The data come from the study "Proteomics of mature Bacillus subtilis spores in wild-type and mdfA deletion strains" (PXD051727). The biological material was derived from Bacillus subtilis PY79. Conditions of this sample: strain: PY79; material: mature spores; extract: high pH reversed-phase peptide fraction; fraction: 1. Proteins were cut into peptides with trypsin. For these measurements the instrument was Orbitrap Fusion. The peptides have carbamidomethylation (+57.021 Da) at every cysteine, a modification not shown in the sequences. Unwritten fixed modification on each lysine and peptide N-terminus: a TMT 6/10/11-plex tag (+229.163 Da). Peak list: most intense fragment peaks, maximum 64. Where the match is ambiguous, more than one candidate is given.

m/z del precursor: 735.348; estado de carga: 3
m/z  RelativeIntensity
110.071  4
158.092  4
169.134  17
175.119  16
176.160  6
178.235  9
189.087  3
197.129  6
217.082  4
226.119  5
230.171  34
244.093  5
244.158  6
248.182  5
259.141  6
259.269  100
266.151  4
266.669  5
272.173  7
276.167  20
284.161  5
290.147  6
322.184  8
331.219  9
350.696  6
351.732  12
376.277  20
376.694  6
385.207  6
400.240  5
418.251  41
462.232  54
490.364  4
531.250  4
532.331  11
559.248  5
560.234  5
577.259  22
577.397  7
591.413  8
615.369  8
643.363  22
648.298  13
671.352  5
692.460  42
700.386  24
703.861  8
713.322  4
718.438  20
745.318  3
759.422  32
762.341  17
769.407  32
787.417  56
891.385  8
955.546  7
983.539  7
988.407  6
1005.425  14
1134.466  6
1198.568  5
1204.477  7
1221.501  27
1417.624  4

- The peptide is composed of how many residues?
  19 residues in total.

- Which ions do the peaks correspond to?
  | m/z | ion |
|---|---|
| 175.119 | y1 |
| 276.167 | y2 |
| 462.232 | y4 |
| 577.259 | y5 |
| 648.298 | y6 |
| 762.341 | y7 |
| 891.385 | y8 |
| 1005.425 | y9 |
| 1134.466 | y10 |
| 1221.501 | y11 |
| 1417.624 | y13 |
| 331.219 | b1 |
| 418.251 | b2 |
| 643.363 | b4 |
| 700.386 | b5 |
| 787.417 | b6 |
| 983.539 | b8 |
| 158.092 | y1-NH3 |
| 259.141 | y2-NH3 |
| 559.248 | y5-H2O |
| 560.234 | y5-NH3 |
| 745.318 | y7-NH3 |
| 988.407 | y9-NH3 |
| 1204.477 | y11-NH3 |
| 400.240 | b2-H2O |
| 769.407 | b6-H2O |
| 615.369 | a4 |
| 759.422 | a6 |
| 955.546 | a8 |
| 169.134 | int(PV-CO) |
| 189.087 | int(SE-CO) |
| 197.129 | int(PV) |
| 217.082 | int(SE) |
| 226.119 | int(PQ) |
| 244.093 | int(EN) |
| 266.151 | int(SPV-H2O) |
| 284.161 | int(SPV) |
| 230.171 | intact tag |

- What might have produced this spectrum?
  TSPQGSPVSENENAN[+0.9840]GETR 99%

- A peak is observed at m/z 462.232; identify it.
  m/z 462.232 represents y4, namely the last 4 residues (GETR), charge 1+.

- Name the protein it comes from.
  Uncharacterized lipoprotein YutC (yutC, O32128), residues 179 to 197.

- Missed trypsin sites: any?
  Count: 0.